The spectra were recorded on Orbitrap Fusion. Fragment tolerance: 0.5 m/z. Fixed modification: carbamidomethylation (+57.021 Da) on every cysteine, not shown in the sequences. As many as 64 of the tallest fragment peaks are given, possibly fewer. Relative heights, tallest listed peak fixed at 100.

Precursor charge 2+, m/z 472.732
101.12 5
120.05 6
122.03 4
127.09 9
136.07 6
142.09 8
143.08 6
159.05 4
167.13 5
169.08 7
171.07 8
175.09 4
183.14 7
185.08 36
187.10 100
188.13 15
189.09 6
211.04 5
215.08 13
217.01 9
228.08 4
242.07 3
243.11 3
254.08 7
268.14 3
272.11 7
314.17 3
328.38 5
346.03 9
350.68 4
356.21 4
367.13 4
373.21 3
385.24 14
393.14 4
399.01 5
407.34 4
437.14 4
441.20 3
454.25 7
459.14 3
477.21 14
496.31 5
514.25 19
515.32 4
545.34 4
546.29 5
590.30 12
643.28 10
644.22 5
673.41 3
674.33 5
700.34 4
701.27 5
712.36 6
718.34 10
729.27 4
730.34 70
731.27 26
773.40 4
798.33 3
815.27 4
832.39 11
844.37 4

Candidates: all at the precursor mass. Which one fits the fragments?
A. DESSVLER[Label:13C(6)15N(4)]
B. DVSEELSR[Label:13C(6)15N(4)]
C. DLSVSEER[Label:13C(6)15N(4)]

Answer: B

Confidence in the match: 0.99
Peak labels:
- 185.08: y1+
- 272.11: y2+
- 385.24: y3+
- 514.25: y4+
- 643.28: y5+
- 730.34: y6+
- 215.08: b2+
- 673.41: b6+
- 167.13: y1-H2O+
- 254.08: y2-H2O+
- 496.31: y4-H2O+
- 712.36: y6-H2O+
- 187.10: a2+
- 515.32: y4+ isotope
- 644.22: y5+ isotope
- 731.27: y6+ isotope